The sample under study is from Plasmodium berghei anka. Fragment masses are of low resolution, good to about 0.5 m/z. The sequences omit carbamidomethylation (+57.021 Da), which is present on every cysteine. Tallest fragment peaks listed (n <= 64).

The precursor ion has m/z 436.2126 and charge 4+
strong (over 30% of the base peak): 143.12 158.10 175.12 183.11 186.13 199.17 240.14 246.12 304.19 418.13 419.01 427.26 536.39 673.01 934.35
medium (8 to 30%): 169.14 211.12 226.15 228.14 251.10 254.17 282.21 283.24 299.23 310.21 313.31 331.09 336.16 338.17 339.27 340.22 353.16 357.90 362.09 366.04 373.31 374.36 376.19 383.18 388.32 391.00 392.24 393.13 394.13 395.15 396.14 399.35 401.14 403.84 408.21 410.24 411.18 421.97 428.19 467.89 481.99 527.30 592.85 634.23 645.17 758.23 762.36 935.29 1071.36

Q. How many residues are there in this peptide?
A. Length: 15 residues.

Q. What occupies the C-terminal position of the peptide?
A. Arginine [R].

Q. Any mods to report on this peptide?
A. No, none.

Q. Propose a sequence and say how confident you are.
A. LNAVCIHGDKSQDER
Conf.: secure, 99%

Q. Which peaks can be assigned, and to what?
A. 175.12 is y(1), 211.12 is b(2)-NH3, 228.14 is b(2), 299.23 is b(3), 304.19 is y(2), 399.35 is b(11)^3+, 401.14 is y(3)-H2O, 419.01 is y(3), 467.89 is y(8)^2+, 536.39 is y(9)^2+, 592.85 is y(10)^2+, 634.23 is y(5), 673.01 is y(11)^2+, 758.23 is y(13)^2+, 762.36 is y(6), 934.35 is y(8), 935.29 is y(8) M+1, 1071.36 is y(9)